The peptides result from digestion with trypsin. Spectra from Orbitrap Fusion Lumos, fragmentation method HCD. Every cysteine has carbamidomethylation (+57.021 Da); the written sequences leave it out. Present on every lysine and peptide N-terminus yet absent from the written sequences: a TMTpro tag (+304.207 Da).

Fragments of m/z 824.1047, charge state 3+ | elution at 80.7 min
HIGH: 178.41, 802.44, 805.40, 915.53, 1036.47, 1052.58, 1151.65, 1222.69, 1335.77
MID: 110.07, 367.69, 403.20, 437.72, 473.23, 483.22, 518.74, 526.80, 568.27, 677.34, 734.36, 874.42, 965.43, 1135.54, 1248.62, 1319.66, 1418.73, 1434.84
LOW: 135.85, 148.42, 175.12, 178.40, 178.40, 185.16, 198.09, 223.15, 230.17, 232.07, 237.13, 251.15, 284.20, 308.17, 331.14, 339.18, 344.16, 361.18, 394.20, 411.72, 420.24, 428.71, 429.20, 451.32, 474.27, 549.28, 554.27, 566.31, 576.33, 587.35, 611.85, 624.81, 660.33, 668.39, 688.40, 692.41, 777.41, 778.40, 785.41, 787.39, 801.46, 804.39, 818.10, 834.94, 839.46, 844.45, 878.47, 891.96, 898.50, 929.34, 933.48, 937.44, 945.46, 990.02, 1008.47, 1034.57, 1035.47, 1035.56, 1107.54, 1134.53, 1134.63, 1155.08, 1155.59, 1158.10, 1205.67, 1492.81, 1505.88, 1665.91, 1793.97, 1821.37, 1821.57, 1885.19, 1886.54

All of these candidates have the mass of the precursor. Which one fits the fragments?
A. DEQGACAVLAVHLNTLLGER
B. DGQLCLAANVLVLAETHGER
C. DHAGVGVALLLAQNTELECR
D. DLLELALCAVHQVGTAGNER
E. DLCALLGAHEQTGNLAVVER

Pick A, DEQGACAVLAVHLNTLLGER. Matching the b and y ions to the spectrum gives 33 for A, 3 for B, 2 for C, 2 for D and 2 for E.

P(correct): 99%
Labelled peaks: [(110.07, "imm. H"), (175.12, "y(1)"), (223.15, "internal HL-CO"), (232.07, "internal AC"), (237.13, "internal VH"), (251.15, "internal HL"), (284.20, "internal AVL"), (308.17, "internal AVH"), (331.14, "internal CAV"), (344.16, "y(3)-NH3"), (361.18, "y(3)"), (420.24, "b(1)"), (474.27, "y(4)"), (526.80, "y(9)++"), (549.28, "b(2)"), (576.33, "y(10)++"), (587.35, "y(5)"), (611.85, "y(11)++"), (668.39, "y(12)++"), (677.34, "b(3)"), (688.40, "y(6)"), (734.36, "b(4)"), (777.41, "a(5)"), (778.40, "b(12)++"), (785.41, "y(7)-NH3"), (787.39, "b(5)-H2O"), (802.44, "y(7)"), (805.40, "b(5)"), (818.10, "p-H2O+++"), (834.94, "b(13)++"), (891.96, "b(14)++"), (898.50, "y(8)-NH3"), (915.53, "y(8)"), (933.48, "b(15)-H2O++"), (937.44, "a(6)"), (965.43, "b(6)"), (990.02, "b(16)-H2O++"), (1008.47, "a(7)"), (1034.57, "y(9)-H2O"), (1035.56, "y(9)-NH3"), (1036.47, "b(7)"), (1052.58, "y(9)"), (1107.54, "a(8)"), (1134.63, "y(10)-NH3"), (1135.54, "b(8)"), (1151.65, "y(10)"), (1205.67, "y(11)-NH3"), (1222.69, "y(11)"), (1248.62, "b(9)"), (1319.66, "b(10)"), (1335.77, "y(12)"), (1418.73, "b(11)"), (1434.84, "y(13)"), (1505.88, "y(14)"), (1665.91, "y(15)"), (1793.97, "y(17)")]